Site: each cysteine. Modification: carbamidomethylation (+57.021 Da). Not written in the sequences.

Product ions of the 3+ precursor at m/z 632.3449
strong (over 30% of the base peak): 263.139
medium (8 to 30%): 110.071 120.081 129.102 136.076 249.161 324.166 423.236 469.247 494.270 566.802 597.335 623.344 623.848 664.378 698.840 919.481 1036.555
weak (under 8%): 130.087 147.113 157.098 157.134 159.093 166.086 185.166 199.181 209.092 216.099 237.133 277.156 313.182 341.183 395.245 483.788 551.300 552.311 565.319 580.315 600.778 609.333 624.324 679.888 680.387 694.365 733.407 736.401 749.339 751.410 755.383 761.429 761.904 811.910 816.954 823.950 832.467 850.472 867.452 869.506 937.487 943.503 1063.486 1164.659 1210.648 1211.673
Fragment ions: 166.09: y1 | 263.14: y2 | 324.17: b3 | 423.24: b4 | 494.27: b5 | 551.30: b6 | 664.38: b7 | 751.41: b8 | 937.49: b9 | 469.25: b9(2+) | 1036.56: b10 | 1164.66: b11 | 816.95: b16(2+) | 733.41: b8-H2O | 919.48: b9-H2O | 237.13: internal VH | 341.18: internal PGSV | 110.07: imm. H | 120.08: imm. F | 159.09: imm. W
Interpretation: SVHVAGLSWVKPGSVQPF
Reliability: 99%
Modified residues: none; Elemental formula: C89H135N23O23; Mass error: +1.5 ppm; Bonds covered: 11 of 17; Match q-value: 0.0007; Species: Mus musculus; Peptide ends: one end was not made by the enzyme

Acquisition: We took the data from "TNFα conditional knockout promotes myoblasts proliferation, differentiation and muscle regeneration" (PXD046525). The sample originates from Mus musculus. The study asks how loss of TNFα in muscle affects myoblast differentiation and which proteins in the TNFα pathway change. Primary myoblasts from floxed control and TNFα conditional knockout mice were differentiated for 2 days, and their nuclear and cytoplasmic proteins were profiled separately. Sample details: material: primary myoblasts; genotype: floxed control (Tnf flox); time: 2 days differentiation; extract: cytoplasmic protein fraction. For digestion, trypsin was used. Run on Orbitrap Exploris 480, fragmented with HCD.